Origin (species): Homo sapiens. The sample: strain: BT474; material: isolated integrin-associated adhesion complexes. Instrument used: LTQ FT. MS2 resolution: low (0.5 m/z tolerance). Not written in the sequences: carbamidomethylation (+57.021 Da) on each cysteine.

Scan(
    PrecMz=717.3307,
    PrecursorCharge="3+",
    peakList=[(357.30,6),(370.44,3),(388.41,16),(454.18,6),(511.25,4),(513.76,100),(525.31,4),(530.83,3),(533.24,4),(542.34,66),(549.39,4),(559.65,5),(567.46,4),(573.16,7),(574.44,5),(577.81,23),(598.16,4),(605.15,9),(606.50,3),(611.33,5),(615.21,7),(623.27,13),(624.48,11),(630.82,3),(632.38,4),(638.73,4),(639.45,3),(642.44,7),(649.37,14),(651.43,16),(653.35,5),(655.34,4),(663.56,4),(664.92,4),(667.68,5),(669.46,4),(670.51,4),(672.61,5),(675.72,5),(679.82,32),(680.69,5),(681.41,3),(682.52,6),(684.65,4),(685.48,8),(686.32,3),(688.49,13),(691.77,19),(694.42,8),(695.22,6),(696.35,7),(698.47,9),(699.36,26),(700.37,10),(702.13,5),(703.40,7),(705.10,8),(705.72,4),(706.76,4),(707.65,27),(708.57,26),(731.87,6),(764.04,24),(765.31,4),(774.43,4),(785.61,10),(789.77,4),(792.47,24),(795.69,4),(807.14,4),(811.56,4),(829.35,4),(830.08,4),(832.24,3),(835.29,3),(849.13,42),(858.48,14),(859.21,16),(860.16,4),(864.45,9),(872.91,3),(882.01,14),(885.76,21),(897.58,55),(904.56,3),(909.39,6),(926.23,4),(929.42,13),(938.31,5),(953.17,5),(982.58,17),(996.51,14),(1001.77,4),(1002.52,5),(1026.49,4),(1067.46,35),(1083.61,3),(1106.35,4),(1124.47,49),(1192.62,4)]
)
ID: GEP(ox)GPP(ox)GPAGFAGPP(ox)GADGQP(ox)GAK
Probability: 65%
Close rivals: GEP(ox)GP(ox)PGPAGFAGPP(ox)GADGQP(ox)GAK [20%]
The peaks do not settle the modification site.
Neutral mass: 2148.970 Da
What each peak is, assuming the first: 357.30 -> b(4)+, 388.41 -> y(4)+, 454.18 -> b(5)+, 513.76 -> y(11)++, 542.34 -> y(12)++, 577.81 -> y(13)++, 651.43 -> y(14)++, 679.82 -> y(15)++, 688.49 -> y(7)+, 764.04 -> y(17)++, 792.47 -> b(9)+ or y(18)++, 849.13 -> y(19)++, 882.01 -> b(20)++, 897.58 -> y(20)++, 929.42 -> y(10)+, 982.58 -> y(22)++, 996.51 -> b(11)+, 1026.49 -> y(11)+, 1067.46 -> b(12)+, 1083.61 -> y(12)+, 1124.47 -> b(13)+